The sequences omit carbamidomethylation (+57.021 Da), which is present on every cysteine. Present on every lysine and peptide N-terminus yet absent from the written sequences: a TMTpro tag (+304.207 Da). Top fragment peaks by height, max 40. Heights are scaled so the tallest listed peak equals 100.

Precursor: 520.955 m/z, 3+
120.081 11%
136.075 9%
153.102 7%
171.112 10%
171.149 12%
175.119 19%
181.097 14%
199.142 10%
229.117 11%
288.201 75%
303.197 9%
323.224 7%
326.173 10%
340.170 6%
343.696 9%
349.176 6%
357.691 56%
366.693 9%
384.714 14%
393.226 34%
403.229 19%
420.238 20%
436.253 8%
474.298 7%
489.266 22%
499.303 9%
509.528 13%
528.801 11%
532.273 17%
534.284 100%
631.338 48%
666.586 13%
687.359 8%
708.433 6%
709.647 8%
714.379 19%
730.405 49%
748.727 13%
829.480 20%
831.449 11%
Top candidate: DNPTVVVEDLR - confident
Calculated mass: 1559.8480 Da
Share of listed intensity explained: 57%
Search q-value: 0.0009
Source protein: Arf-GAP with coiled-coil, ANK repeat and PH domain-containing protein 2 (ACAP2, Q15057)
Location: 304-314
Organism: Homo sapiens
Neutral mass: 1559.843 Da
Order not shown by the fragments: none
Fragment ions: internal-VV-CO (171.149), y1 (175.119), internal-VV (199.142), internal-VE (229.117), y2 (288.201), y3 (403.229), b1 (420.238), y4 (532.273), b2 (534.284), b3 (631.338), b4-H2O (714.379), y6 (730.405), y7 (829.480), b5 (831.449)

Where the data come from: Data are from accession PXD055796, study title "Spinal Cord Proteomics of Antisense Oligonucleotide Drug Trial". The sample was taken from Homo sapiens. Conditions of this sample: run type: fraction series; material: spinal cord tissue; extract: high-pH reversed-phase peptide fraction; fraction: 43. Protein cleavage by trypsin. Note that the data were acquired on Orbitrap Astral with HCD fragmentation.